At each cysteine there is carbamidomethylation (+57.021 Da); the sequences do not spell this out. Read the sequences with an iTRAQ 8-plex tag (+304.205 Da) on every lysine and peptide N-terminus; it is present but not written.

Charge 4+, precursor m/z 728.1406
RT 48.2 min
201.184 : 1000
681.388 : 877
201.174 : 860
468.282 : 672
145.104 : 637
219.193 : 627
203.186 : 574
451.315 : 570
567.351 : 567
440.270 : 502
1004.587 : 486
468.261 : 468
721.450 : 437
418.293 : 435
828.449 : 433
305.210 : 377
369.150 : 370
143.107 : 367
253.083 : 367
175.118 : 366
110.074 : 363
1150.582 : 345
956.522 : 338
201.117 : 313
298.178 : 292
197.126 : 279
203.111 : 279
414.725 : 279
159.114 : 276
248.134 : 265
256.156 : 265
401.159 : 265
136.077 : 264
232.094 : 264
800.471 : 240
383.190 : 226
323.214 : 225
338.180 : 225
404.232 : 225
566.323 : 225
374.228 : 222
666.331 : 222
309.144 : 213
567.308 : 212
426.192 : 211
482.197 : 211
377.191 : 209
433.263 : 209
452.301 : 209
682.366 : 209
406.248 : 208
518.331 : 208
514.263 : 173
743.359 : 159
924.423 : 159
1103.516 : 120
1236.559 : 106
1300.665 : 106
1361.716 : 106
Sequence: YVNFQFTSGSLEEVPSVGVNK
How sure: 0.90
Modifications: only the fixed ones | Molecular formula: C118[13C]14H205N31[15N]2O40 | Theoretical neutral mass: 2908.5432 Da | Explained intensity: 27% | Backbone bonds with an ion: 8 of 20 | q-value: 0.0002 | Precursor neutral mass: 2908.533 Da
Interpreted peaks: immonium Y (136.077), int. SGS (232.094), cleaved tag (305.210), y1 (451.315), b1 (468.282), b2 (567.351), b3 (681.388), y4 (721.450), b4 (828.449), b5 (956.522), y7 (1004.587)

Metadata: The specimen is from Rattus norvegicus. The study looks for brain proteins altered in sepsis-associated encephalopathy in a rat model. Rats got cecal ligation and puncture (CLP) or sham surgery, whole brains were taken 24 h later, and pooled brain lysates from both groups were compared by isobaric-labelled quantitative proteomics. The sample: strain: Sprague-Dawley; material: whole brain tissue; time: 24 h after surgery; mixed groups: cecal ligation and puncture sepsis and sham surgery. Peptides were produced with trypsin as the protease. Measurements were performed with TripleTOF 5600 as the instrument.